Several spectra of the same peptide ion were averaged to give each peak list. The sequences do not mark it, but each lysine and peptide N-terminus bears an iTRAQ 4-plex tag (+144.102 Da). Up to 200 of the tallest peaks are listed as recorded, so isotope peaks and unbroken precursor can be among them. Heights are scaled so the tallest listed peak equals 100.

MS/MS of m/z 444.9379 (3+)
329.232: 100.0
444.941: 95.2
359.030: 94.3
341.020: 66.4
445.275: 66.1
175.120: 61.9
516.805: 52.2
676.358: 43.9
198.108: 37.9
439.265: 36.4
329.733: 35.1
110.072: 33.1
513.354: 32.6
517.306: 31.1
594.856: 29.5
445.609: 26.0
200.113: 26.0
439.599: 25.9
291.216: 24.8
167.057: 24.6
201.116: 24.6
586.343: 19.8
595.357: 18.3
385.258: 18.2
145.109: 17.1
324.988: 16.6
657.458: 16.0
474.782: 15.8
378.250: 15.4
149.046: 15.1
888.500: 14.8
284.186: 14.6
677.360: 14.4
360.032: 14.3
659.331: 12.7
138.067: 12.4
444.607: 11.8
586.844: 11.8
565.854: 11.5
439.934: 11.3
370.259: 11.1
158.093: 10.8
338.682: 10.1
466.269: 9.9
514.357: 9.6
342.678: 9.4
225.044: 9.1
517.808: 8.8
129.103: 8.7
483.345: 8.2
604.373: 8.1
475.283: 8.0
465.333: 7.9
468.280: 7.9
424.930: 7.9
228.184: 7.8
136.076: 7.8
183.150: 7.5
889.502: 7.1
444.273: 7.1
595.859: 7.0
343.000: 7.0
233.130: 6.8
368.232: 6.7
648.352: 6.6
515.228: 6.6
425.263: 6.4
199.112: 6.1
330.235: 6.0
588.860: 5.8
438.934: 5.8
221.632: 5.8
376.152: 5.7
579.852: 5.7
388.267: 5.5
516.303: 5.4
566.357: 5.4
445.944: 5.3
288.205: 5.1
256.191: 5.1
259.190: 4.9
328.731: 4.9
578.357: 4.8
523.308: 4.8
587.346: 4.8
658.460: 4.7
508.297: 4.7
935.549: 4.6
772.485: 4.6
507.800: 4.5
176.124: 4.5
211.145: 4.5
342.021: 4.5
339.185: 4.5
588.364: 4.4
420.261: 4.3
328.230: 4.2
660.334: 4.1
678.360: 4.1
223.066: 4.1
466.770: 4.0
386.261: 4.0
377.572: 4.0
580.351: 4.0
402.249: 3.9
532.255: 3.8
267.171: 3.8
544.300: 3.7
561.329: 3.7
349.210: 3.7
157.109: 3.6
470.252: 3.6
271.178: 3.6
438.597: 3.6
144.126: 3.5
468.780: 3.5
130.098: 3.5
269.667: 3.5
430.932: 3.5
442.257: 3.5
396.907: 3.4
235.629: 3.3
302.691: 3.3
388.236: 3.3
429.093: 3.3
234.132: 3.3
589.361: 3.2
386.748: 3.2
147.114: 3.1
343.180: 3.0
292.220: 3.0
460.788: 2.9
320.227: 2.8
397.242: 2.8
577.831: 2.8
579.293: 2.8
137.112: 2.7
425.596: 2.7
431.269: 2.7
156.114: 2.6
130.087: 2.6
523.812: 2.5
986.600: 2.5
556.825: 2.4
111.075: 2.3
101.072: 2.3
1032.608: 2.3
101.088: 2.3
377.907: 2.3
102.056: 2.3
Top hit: RPYDKPLR
Probability correct: 99%
Molecular formula: C55[13C]6H101N17[15N]2O14
Calculated mass: 1331.7917 Da
Matched intensity: 49%
Residues whose order the peaks leave open: none
Annotation: 136.08 -> imm. Y, 145.11 -> cleaved tag, 157.11 -> y1-18, 158.09 -> y1-17, 175.12 -> y1, 176.12 -> y1 isotope, 271.18 -> y2-17, 288.21 -> y2, 329.23 -> y4^2+, 329.73 -> y4^2+ isotope, 330.24 -> y4^2+ 2nd isotope, 338.68 -> b4^2+, 339.19 -> b4^2+ isotope, 368.23 -> y3-17, 376.15 -> PYD internal, 385.26 -> y3, 386.26 -> y3 isotope, 386.75 -> y5^2+, 438.93 -> p-18^3+, 439.27 -> p-17^3+, 439.60 -> p-17^3+ isotope, 439.93 -> p-17^3+ 2nd isotope, 444.94 -> p^3+, 445.28 -> p^3+ isotope, 445.61 -> p^3+ 2nd isotope, 445.94 -> p^3+ 3rd isotope, 466.27 -> b5-17^2+, 466.77 -> b5-17^2+ isotope, 468.28 -> y6^2+, 468.78 -> y6^2+ isotope, 474.78 -> b5^2+, 475.28 -> b5^2+ isotope, 483.35 -> KPL internal, 507.80 -> y7-18^2+, 508.30 -> y7-18^2+ isotope, 516.81 -> y7^2+, 517.31 -> y7^2+ isotope, 517.81 -> y7^2+ 2nd isotope, 523.31 -> b6^2+, 523.81 -> b6^2+ isotope, 544.30 -> b3-17, 561.33 -> b3, 579.85 -> b7^2+, 580.35 -> b7^2+ isotope, 648.35 -> PYDK internal, 657.46 -> y4, 658.46 -> y4 isotope, 659.33 -> b4-17, 660.33 -> b4-17 isotope, 676.36 -> b4, 677.36 -> b4 isotope, 678.36 -> b4 2nd isotope, 772.49 -> y5, 935.55 -> y6, 1032.61 -> y7

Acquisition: Species sampled: Plasmodium falciparum. Fragmented using HCD.